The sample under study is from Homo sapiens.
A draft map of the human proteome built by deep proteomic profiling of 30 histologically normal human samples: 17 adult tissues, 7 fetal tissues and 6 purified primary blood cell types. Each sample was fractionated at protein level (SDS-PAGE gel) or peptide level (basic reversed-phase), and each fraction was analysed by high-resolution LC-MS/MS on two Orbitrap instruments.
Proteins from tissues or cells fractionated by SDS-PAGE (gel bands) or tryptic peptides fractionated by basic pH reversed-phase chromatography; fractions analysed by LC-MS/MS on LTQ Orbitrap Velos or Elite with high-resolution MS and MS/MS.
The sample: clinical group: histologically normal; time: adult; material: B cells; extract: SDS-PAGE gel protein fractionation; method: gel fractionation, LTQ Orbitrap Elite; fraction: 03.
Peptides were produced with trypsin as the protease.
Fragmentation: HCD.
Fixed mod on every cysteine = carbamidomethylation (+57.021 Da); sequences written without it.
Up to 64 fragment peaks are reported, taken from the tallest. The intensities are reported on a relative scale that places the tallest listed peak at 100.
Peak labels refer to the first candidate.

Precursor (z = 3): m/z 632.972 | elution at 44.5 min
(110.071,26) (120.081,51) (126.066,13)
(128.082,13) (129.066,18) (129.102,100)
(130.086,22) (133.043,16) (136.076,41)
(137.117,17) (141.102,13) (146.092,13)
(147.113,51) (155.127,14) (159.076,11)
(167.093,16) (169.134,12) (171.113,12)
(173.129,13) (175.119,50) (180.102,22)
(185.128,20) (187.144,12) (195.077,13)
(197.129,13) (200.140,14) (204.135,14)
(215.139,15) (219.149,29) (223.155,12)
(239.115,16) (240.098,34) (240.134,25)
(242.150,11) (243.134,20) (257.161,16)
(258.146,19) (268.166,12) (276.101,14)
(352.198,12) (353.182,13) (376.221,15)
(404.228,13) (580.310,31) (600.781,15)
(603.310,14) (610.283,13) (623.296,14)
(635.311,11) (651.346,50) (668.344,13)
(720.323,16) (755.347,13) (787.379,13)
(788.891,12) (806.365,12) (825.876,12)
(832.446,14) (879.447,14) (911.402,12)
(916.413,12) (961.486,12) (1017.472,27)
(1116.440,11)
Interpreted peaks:
147.113: y_1 +K
376.221: y_3 +TQ
580.310: y_5 +GF
651.346: y_6 +A
635.311: y_11++
129.102: y_1-H2O
130.086: y_1-NH3
257.161: y_2-H2O
258.146: y_2-NH3
180.102: y_3-NH3++
603.310: y_11-CH4SO++
755.347: y_13-H2O++
239.115: b_2-H2O
240.098: b_2-NH3
352.198: b_3-H2O
353.182: b_3-NH3
610.283: b_5-H2O
242.150: internal-IAG
120.081: imm F
First choice: QQLEEKDM[Oxidation]DIAGFTQK
Probability correct: 90%
Elemental formula: C80H129N21O30S; Calculated mass: 1895.8935 Da; Intensity explained: 41%; Cleavages seen: 5 of 15; From protein: Unconventional myosin-XVIIIa (MYO18A, Q92614); Residues: 1500-1515; Residues the ladder does not order: Q1-E5, K6-I10, G12-F13, T14-Q15